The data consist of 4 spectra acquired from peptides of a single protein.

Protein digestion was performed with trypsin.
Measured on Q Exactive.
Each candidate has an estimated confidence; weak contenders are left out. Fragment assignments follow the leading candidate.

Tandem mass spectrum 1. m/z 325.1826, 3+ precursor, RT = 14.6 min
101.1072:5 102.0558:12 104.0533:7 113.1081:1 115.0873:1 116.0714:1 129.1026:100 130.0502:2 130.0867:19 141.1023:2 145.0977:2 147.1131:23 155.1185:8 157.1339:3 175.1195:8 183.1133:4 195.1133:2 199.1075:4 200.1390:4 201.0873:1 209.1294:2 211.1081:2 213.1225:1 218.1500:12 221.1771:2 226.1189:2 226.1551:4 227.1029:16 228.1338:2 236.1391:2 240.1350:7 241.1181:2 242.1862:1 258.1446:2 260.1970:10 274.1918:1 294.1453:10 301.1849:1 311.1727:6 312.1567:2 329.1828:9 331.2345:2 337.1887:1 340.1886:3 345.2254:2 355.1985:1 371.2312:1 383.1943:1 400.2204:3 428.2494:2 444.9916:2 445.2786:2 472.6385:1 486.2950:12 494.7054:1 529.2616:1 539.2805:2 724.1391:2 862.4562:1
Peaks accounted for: y1 at 147.1131 | y2 at 218.1500 | y3 at 331.2345 | y4 at 445.2786 | b2 at 258.1446 | b3 at 329.1828 | b4 at 400.2204 | b5 at 529.2616 | y1-H2O at 129.1026 | y1-NH3 at 130.0867 | y2-H2O at 200.1390 | y4-NH3 at 428.2494 | b2-H2O at 240.1350 | b2-NH3 at 241.1181 | b3-H2O at 311.1727 | b3-NH3 at 312.1567 | b4-NH3 at 383.1943 | a1 at 101.1072 | a3 at 301.1849 | imm. E at 102.0558
Ranking: {"KEAAENLAK": "99%"}

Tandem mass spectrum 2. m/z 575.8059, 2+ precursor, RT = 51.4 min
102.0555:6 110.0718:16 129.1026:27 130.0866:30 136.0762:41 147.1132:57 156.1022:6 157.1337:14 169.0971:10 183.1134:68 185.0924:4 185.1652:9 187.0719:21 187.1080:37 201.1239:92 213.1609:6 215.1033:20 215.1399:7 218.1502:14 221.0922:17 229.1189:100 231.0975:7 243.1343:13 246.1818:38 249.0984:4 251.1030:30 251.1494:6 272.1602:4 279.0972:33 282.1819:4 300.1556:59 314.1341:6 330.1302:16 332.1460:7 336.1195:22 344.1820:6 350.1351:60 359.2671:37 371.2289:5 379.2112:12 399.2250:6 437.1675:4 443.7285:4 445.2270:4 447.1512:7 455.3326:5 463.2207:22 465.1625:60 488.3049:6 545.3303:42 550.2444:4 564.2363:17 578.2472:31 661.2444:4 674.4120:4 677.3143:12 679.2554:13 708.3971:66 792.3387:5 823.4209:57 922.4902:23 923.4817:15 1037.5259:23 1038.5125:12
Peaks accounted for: y1 at 147.1132 | y2 at 246.1818 | y3 at 359.2671 | y4 at 488.3049 | y5 at 545.3303 | y6 at 708.3971 | y7 at 823.4209 | y8 at 922.4902 | y9 at 1037.5259 | b2 at 229.1189 | b7 at 792.3387 | y1-H2O at 129.1026 | y1-NH3 at 130.0866 | a2 at 201.1239 | int(LV-CO) at 185.1652 | int(GE) at 187.0719 | int(DV-CO) at 187.1080 | int(LV) at 213.1609 | int(DV) at 215.1033 | int(EL-CO) at 215.1399 | int(YG) at 221.0922 | int(EL) at 243.1343 | int(DY-CO) at 251.1030 | int(DY) at 279.0972 | int(GEL) at 300.1556 | int(DVD) at 330.1302 | int(DYG) at 336.1195 | int(YGE) at 350.1351 | int(GELV) at 399.2250 | int(YGEL) at 463.2207 | int(DYGE) at 465.1625 | imm. E at 102.0555 | imm. Y at 136.0762
Ranking: {"LDVDYGELVK": "99%"}

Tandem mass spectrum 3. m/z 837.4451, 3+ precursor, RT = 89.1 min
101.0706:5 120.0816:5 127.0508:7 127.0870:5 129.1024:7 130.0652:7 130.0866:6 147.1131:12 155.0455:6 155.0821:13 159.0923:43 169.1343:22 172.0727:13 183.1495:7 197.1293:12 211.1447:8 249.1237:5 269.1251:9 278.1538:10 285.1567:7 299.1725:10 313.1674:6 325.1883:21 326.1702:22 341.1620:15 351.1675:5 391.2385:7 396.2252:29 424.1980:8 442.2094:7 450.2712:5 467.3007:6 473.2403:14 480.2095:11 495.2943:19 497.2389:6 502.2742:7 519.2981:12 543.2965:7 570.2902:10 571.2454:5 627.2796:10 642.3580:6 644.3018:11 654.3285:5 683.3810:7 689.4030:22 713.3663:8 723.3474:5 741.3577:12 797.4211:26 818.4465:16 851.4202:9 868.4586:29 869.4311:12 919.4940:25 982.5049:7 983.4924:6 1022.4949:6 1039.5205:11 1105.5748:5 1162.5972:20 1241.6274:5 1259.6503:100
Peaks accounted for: y1 at 147.1131 | y2 at 278.1538 | y3 at 391.2385 | y4 at 519.2981 | y6 at 689.4030 | y7 at 818.4465 | y8 at 919.4940 | y9 at 1105.5748 | y10 at 1162.5972 | y11 at 1259.6503 | b2 at 172.0727 | b3 at 269.1251 | b5 at 497.2389 | b6 at 644.3018 | b7 at 741.3577 | b10 at 1039.5205 | y1-H2O at 129.1024 | y1-NH3 at 130.0866 | y4-NH3 at 502.2742 | y11-H2O at 1241.6274 | b2-NH3 at 155.0455 | b4-NH3 at 351.1675 | b5-NH3 at 480.2095 | b6-NH3 at 627.2796 | b7-H2O at 723.3474 | b10-NH3 at 1022.4949 | a7 at 713.3663 | int(PG-CO) at 127.0870 | int(PG) at 155.0821 | int(PV-CO) at 169.1343 | int(PL-CO) at 183.1495 | int(PV) at 197.1293 | int(PL) at 211.1447 | int(NAV) at 285.1567 | int(LNA) at 299.1725 | int(PLN) at 325.1883 | int(PVE) at 326.1702 | int(PGW) at 341.1620 | int(PLNA) at 396.2252 | int(PGWT) at 442.2094 | int(PVEF) at 473.2403 | int(PLNAV) at 495.2943 | int(PVEFP) at 570.2902 | int(PVEFPL) at 683.3810 | imm. Q at 101.0706 | imm. F at 120.0816 | imm. W at 159.0923
Ranking: {"GNPVEFPLNAVIPGWTEGLQLMK": "99%"}

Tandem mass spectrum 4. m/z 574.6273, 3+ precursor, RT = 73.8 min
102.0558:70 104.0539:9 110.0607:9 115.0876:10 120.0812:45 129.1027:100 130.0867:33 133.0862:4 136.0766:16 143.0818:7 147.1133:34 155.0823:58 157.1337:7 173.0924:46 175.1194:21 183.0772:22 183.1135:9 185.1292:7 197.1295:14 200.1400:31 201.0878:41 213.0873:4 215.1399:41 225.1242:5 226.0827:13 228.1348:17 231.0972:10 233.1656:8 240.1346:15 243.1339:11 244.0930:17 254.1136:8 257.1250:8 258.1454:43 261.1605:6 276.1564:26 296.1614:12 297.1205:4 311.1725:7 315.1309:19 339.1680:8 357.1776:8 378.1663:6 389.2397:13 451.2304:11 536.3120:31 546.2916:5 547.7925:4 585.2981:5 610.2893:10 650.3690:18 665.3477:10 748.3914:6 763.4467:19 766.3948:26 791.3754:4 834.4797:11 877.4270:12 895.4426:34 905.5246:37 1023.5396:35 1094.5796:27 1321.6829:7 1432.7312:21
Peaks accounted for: y1 at 147.1133 | y2 at 276.1564 | y3 at 389.2397 | y4 at 536.3120 | y5 at 665.3477 | y6 at 766.3948 | y7 at 895.4426 | y8 at 1023.5396 | y9 at 1094.5796 | y9++ at 547.7925 | b2 at 201.0878 | y1-H2O at 129.1027 | y1-NH3 at 130.0867 | y2-H2O at 258.1454 | y6-H2O at 748.3914 | y7-H2O at 877.4270 | y12-H2O at 1432.7312 | b2-H2O at 183.0772 | b3-H2O at 254.1136 | b6-H2O at 610.2893 | a1 at 102.0558 | a2 at 173.0924 | int(AA-CO) at 115.0876 | int(AA) at 143.0818 | int(LA-CO) at 157.1337 | int(LA) at 185.1292 | int(AK) at 200.1400 | int(ET-H2O) at 213.0873 | int(LE-CO) at 215.1399 | int(LE-H2O) at 225.1242 | int(EN-H2O) at 226.0827 | int(NL) at 228.1348 | int(ET) at 231.0972 | int(FL-CO) at 233.1656 | int(LE) at 243.1339 | int(EN) at 244.0930 | int(FL) at 261.1605 | int(AEN-H2O) at 297.1205 | int(AEN) at 315.1309 | int(ENL-H2O) at 339.1680 | int(ENL) at 357.1776 | int(TEF) at 378.1663 | imm. F at 120.0812
Ranking: {"EAAENLAKETEFLEK": "99%"}

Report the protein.
Peptidyl-prolyl cis-trans isomerase (HMPREF9195_00806, A0AA87TFA8, Treponema medium).

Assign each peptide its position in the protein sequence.
LDVDYGELVK (75-84), KEAAENLAK (114-122), EAAENLAKETEFLEK (115-129), GNPVEFPLNAVIPGWTEGLQLMK (183-205).

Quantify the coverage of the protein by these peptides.
Coverage = 49/254 residues = 19%.